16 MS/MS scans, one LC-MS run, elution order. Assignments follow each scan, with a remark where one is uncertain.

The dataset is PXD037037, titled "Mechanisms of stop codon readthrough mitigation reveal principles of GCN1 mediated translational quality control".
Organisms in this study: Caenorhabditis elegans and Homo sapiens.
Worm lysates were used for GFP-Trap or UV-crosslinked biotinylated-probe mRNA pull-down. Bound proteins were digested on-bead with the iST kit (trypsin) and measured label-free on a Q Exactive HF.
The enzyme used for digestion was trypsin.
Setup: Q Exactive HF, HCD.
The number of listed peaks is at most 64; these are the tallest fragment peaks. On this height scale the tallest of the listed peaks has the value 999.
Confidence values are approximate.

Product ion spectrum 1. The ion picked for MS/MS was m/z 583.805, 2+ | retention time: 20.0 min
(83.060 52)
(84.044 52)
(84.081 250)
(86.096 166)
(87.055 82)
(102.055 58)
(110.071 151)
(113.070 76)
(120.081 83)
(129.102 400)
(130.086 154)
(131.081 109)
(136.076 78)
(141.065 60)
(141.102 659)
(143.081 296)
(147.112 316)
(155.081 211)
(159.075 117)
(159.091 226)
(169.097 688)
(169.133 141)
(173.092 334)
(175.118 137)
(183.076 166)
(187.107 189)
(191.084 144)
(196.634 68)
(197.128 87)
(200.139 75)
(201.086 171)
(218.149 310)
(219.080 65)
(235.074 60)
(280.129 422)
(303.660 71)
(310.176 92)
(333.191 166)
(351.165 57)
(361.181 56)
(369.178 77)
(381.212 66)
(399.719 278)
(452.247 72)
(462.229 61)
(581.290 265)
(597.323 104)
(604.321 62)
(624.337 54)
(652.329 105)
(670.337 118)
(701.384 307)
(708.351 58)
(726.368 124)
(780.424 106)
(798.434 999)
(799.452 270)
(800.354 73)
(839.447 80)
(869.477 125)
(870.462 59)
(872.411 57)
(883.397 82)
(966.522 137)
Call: EAPAPPK(cm)AEAK (0.70)
Ion assignments: 84.044 immonium E-H2O, 84.081 immonium K-NH3, 102.055 a1, 129.102 y1-H2O, 130.086 y1-NH3, 147.112 y1, 173.092 a2, 183.076 b2-H2O, 200.139 y2-H2O, 201.086 b2, 218.149 y2, 280.129 b3-H2O, 351.165 b4-H2O, 369.178 b4, 381.212 internal-PPK(cm), 399.719 y7++, 452.247 internal-APPK(cm), 581.290 internal-PPK(cm)AE, 604.321 y5, 652.329 internal-PPK(cm)AEA, 701.384 y6, 780.424 y7-H2O, 798.434 y7, 869.477 y8, 966.522 y9

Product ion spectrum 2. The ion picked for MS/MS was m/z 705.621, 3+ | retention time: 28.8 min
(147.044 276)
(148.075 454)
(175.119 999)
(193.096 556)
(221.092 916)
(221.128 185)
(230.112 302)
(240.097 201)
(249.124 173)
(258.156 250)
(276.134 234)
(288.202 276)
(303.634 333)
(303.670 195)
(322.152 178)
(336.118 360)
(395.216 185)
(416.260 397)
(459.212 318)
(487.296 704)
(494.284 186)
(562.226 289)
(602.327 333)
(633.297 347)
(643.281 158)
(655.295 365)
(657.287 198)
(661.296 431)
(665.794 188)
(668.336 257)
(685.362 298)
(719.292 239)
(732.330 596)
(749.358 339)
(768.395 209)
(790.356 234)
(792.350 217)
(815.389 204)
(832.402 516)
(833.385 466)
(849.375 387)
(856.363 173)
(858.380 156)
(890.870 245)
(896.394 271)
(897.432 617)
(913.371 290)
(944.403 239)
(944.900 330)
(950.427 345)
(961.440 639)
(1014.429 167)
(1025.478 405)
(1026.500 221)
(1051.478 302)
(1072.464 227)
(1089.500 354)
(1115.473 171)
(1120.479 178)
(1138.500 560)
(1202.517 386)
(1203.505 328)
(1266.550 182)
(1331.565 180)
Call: no reliable match

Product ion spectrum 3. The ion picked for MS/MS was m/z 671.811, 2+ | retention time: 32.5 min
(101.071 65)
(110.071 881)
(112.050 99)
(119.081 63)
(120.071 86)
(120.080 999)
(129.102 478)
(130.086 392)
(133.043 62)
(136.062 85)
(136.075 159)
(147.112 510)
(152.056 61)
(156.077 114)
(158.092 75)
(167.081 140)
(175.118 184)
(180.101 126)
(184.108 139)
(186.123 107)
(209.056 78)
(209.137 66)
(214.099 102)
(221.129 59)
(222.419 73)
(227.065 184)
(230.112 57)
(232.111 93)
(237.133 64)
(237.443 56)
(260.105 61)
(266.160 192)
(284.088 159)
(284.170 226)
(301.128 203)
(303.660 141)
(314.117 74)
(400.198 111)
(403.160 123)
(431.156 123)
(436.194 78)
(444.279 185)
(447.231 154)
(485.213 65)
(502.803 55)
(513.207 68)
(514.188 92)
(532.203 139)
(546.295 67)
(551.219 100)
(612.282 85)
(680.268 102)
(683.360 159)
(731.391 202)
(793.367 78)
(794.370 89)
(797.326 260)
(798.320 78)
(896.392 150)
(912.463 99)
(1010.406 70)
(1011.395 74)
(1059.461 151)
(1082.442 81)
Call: EN(-nh3)GFTQHVYHK (0.75)
Ion assignments: 101.071 immonium Q, 110.071 immonium H, 120.080 immonium F, 129.102 y1-H2O, 130.086 y1-NH3, 136.075 immonium Y, 147.112 y1, 209.056 b2-H2O, 209.137 internal-HV-CO, 227.065 b2, 230.112 internal-TQ, 237.133 internal-HV, 266.160 y2-H2O, 284.088 b3, 284.170 y2, 301.128 internal-YH, 400.198 internal-HVY, 403.160 a4, 431.156 b4, 447.231 y3, 514.188 b5-H2O, 532.203 b5, 546.295 y4, 683.360 y5, 797.326 b7, 896.392 b8, 912.463 y7, 1059.461 b9

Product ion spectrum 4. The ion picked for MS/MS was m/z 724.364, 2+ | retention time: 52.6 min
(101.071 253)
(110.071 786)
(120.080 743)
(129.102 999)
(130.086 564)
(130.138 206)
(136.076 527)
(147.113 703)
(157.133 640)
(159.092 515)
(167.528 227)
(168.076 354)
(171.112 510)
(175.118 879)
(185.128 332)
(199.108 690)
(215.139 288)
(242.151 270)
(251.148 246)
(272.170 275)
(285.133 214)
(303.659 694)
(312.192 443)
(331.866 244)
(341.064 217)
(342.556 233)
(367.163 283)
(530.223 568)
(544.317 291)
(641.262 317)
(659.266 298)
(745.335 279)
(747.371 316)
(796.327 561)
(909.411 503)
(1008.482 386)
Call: TPIQVLHEYGM(diox)K (0.85)
Ion assignments: 101.071 immonium Q, 110.071 immonium H, 129.102 y1-H2O, 130.086 y1-NH3, 136.076 immonium Y, 147.113 y1, 171.112 a2, 199.108 b2, 242.151 internal-IQ, 251.148 internal-LH, 312.192 b3, 367.163 y3, 530.223 y4, 641.262 y5-H2O, 659.266 y5, 796.327 y6, 909.411 y7, 1008.482 y8

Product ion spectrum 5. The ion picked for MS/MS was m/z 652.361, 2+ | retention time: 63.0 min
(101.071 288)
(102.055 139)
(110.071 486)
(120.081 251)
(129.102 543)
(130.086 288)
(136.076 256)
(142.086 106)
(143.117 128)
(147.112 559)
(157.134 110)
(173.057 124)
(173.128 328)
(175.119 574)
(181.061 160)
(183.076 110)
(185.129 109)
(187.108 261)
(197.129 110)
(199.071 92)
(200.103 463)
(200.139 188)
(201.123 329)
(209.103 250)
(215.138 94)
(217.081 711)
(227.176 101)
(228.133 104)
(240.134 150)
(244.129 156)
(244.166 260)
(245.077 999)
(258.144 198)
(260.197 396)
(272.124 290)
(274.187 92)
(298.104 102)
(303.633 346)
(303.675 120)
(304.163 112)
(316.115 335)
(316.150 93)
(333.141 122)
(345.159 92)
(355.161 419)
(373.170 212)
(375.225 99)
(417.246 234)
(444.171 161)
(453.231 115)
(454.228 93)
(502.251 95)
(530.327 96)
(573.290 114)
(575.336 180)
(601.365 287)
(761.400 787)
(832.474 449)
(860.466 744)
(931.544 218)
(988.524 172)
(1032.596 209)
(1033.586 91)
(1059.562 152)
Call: DGVTVAK(cm)SIDLK (0.75)
Ion assignments: 129.102 y1-H2O, 130.086 y1-NH3, 147.112 y1, 173.057 b2, 240.134 internal-GVT-H2O, 244.129 a3, 258.144 internal-GVT, 260.197 y2, 272.124 b3, 316.150 internal-SID, 355.161 b4-H2O, 373.170 b4, 375.225 y3, 454.228 b5-H2O, 502.251 internal-K(cm)SID, 575.336 y5, 832.474 y7, 931.544 y8, 1032.596 y9

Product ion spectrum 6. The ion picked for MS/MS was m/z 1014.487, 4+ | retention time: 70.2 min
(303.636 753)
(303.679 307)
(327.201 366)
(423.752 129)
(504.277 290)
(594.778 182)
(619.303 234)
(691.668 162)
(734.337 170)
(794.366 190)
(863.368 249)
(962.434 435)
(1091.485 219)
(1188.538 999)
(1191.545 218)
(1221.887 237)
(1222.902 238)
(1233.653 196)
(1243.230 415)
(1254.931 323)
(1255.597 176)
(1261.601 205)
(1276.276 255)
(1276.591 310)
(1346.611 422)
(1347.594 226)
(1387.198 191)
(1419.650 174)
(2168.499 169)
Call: NLVGETNEETSM(ox)RNPDRPTHLSLVSAPEVEDDSLER with an M+2 precursor (0.80)
Ion assignments: 327.201 b3, 504.277 y4, 594.778 y10++, 619.303 y5, 734.337 y6, 863.368 y7, 962.434 y8, 1091.485 y9, 1188.538 y10, 1346.611 y12

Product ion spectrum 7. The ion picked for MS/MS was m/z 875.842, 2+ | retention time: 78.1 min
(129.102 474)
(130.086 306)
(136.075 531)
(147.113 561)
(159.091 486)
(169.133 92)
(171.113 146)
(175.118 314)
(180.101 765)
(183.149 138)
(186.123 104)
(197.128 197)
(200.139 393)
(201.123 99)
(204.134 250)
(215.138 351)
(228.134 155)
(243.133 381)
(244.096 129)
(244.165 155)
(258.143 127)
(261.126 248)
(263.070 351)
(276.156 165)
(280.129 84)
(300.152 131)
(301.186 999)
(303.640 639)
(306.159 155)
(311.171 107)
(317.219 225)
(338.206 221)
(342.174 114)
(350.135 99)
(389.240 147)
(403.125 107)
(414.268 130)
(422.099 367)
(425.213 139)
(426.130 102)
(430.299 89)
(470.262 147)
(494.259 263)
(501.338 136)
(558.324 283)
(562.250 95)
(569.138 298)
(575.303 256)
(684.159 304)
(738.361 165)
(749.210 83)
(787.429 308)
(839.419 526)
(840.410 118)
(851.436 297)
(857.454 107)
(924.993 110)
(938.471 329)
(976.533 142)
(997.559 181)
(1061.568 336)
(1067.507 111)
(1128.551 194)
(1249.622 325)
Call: C(pyrocam)DYM(ox)DEVTYGELEK (0.70)
Ion assignments: 129.102 y1-H2O, 130.086 y1-NH3, 136.075 immonium Y, 147.113 y1, 258.143 y2-H2O, 276.156 y2, 350.135 internal-YGE, 389.240 y3, 422.099 b3, 426.130 internal-DYM(ox), 569.138 b4, 575.303 y5, 684.159 b5, 738.361 y6, 749.210 b6-CH4SO, 839.419 y7, 938.471 y8, 1067.507 y9

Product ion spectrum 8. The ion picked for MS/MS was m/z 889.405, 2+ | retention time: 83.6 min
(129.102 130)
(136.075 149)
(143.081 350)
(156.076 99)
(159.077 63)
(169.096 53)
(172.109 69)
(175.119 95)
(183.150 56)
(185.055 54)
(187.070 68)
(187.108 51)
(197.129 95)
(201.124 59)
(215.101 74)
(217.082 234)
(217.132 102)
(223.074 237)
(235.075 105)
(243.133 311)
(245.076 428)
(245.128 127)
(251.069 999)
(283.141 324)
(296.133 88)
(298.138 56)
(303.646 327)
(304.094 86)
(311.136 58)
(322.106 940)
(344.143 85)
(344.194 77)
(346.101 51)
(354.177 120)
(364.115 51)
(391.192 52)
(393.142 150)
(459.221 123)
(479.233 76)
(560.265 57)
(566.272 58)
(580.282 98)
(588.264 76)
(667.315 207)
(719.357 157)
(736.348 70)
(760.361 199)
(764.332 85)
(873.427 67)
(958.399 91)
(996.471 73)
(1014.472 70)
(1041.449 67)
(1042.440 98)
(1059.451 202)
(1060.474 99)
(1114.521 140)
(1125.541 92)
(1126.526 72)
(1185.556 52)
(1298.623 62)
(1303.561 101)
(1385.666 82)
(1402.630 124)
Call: SM(diox)AASGNLGHTPFVDEL (0.90)
Ion assignments: 143.081 internal-AA, 159.077 internal-AS, 187.108 internal-VD-CO, 215.101 internal-VD, 217.082 internal-DE-CO, 217.132 internal-PF-CO, 223.074 a2, 235.075 internal-M(diox)A, 243.133 y2-H2O, 245.076 internal-DE, 245.128 internal-PF, 251.069 b2, 296.133 internal-GHT, 304.094 b3-H2O, 322.106 b3, 344.143 internal-VDE, 344.194 internal-PFV, 393.142 b4, 459.221 internal-PFVD, 479.233 y8++, 588.264 internal-PFVDE, 719.357 y6, 764.332 b8, 958.399 b10, 996.471 y9-H2O, 1014.472 y9, 1041.449 b11-H2O, 1042.440 b11-NH3, 1059.451 b11, 1298.623 y12, 1303.561 b13, 1385.666 y13, 1402.630 b14

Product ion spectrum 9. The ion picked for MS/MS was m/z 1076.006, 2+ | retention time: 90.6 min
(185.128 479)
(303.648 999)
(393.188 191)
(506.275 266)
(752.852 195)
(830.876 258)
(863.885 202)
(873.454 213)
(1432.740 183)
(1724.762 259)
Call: LALEPGENFC(cam)M(ox)GGPGVIMSR (0.75); else LALEP(ox)GENFC(cam)MGGPGVIMSR (0.15)
Positional isomers that this scan does not fully resolve.
Ion assignments (best match): 185.128 b2, 393.188 y3, 506.275 y4, 873.454 y9, 1724.762 y16

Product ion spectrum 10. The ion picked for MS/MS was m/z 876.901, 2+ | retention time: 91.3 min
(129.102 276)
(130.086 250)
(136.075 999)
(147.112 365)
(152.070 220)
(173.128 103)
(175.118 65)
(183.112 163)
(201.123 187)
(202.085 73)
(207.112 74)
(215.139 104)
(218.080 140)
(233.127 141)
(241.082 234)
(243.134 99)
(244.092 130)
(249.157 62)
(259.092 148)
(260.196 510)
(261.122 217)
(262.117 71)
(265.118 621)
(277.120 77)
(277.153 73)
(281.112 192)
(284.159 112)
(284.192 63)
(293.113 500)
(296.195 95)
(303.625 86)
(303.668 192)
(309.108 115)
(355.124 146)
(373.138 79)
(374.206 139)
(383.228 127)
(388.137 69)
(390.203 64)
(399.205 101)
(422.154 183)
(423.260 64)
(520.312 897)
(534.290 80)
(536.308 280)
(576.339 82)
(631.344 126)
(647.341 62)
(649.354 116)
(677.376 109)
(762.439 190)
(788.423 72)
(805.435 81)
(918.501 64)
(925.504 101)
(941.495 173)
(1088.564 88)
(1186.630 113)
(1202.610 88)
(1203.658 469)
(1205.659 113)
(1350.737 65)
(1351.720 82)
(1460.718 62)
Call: no peptide assigned

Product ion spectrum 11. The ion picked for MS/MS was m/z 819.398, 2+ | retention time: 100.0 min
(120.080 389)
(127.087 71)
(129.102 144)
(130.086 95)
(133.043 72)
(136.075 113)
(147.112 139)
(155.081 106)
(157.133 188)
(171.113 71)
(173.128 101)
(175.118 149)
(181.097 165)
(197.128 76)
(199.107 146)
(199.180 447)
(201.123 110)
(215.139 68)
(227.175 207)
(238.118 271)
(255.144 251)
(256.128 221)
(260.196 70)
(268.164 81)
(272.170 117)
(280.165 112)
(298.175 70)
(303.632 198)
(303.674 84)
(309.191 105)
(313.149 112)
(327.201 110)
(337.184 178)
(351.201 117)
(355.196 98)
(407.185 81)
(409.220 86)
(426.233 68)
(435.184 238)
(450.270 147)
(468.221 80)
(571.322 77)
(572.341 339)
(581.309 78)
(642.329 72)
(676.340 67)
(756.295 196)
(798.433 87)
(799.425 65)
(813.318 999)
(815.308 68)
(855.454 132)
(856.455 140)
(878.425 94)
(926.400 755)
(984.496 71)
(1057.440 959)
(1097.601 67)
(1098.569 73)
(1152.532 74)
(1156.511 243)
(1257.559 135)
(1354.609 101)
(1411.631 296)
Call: no peptide assigned

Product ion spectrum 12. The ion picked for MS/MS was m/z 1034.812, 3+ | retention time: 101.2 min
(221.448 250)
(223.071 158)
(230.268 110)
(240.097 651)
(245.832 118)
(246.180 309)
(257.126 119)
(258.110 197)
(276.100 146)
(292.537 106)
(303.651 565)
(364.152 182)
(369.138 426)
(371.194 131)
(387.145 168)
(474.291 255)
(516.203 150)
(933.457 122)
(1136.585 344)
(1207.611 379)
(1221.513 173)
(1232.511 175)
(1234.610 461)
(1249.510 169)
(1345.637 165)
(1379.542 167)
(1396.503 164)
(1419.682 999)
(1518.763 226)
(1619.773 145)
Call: EQEMTEMRDVM(ox)QQQLAEYQELLDVK with an M+2 precursor (0.85)
Ion assignments: 240.097 b2-H2O, 246.180 y2, 258.110 b2, 276.100 internal-M(ox)Q, 369.138 b3-H2O, 387.145 b3, 474.291 y4, 1136.585 y9, 1207.611 y10, 1221.513 a10, 1249.510 b10, 1379.542 b11-NH3

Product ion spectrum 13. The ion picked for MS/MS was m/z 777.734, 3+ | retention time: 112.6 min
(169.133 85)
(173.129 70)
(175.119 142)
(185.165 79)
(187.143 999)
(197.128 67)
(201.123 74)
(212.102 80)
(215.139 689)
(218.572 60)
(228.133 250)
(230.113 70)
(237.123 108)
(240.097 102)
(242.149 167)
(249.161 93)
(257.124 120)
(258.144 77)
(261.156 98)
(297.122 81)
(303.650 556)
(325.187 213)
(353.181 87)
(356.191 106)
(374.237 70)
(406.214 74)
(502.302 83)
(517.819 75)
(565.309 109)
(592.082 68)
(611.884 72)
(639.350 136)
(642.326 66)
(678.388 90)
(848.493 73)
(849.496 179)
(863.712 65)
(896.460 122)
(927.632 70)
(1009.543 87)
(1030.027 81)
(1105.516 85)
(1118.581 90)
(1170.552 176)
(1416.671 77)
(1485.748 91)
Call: TLVQQ(deam)LYTTLC(cam)IEQHQLNK (0.20); else TLVQ(deam)QLYTTLC(cam)IEQHQLNK (0.15); else TLVQQLYTTLC(cam)IEQ(deam)HQLNK (0.15)
Positional isomers that this scan does not fully resolve.
Ion assignments (best match): 187.143 a2, 197.128 b2-H2O, 215.139 b2, 261.156 y2, 356.191 internal-QLN, 374.237 y3, 502.302 y4, 639.350 y5, 896.460 y7, 1009.543 y8

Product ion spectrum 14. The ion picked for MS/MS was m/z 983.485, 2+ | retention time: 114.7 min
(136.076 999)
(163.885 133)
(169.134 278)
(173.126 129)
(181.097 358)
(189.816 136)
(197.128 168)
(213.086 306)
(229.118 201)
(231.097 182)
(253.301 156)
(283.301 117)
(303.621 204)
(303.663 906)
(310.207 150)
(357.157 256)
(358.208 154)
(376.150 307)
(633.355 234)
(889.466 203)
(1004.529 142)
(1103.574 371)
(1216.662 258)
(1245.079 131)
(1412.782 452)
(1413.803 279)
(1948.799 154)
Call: ETYC(cam)PVIVDN(deam)LIQLC(cam)K (0.65); else ETYC(cam)PVIVDNLIQ(deam)LC(cam)K (0.20)
Positional isomers that this scan does not fully resolve.
Ion assignments (best match): 136.076 immonium Y, 169.134 internal-PV-CO, 197.128 internal-PV, 213.086 b2-H2O, 229.118 internal-N(deam)L, 231.097 b2, 357.157 internal-C(cam)PV, 376.150 b3-H2O, 889.466 y7, 1103.574 y9, 1216.662 y10, 1412.782 y12

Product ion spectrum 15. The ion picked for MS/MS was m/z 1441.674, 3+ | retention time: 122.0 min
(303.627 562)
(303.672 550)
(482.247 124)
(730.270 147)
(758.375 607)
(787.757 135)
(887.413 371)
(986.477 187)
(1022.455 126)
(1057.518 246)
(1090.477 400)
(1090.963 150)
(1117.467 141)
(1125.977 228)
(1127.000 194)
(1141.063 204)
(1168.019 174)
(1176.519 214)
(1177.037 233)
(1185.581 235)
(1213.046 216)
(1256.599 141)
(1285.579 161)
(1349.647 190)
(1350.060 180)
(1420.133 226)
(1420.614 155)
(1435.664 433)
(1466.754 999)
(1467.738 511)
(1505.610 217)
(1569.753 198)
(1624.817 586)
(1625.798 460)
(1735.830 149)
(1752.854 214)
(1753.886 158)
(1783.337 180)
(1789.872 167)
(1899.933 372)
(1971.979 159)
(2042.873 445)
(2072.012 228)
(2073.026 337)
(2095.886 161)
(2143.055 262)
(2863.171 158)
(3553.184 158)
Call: EMQENDASMRDVVFNYLHATAFQGTPLAQAVEGPSENVR with an M+1 precursor (0.45); else EMQENDASMRDVVFNYLHATAFQ(deam)GTPLAQAVEGPSENVR (0.40)
A deamidated peptide is hard to tell from a heavier isotope of the unmodified one.
Ion assignments (best match): 758.375 y7, 887.413 y8, 986.477 y9, 1057.518 y10, 1090.477 b18++, 1117.467 b19-NH3++, 1125.977 b19++, 1168.019 b20-NH3++, 1176.519 b20++, 1185.581 y11, 1256.599 y12, 1285.579 b22++, 1420.133 b25-NH3++, 1435.664 p-NH3+++, 1466.754 y14, 1505.610 b13, 1624.817 y16, 1735.830 y17-NH3, 1752.854 y17, 1899.933 y18, 2042.873 b17, 2072.012 y20, 2073.026 y20 M+1, 2143.055 y21

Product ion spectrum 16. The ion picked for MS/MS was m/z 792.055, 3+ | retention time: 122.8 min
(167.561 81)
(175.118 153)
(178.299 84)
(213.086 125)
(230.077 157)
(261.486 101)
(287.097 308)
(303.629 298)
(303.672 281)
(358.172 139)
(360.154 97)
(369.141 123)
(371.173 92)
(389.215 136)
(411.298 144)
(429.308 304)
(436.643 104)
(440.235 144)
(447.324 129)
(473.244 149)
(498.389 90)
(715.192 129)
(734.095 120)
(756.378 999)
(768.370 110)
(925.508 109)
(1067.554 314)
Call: DNGVLFPDISM(ox)TPTIPWSPNR with an M+1 precursor (0.90)
Ion assignments: 175.118 y1, 213.086 internal-PD, 230.077 b2, 287.097 b3, 360.154 internal-FPD, 369.141 b4-NH3, 371.173 internal-PWS, 473.244 y4, 756.378 y6, 1067.554 y9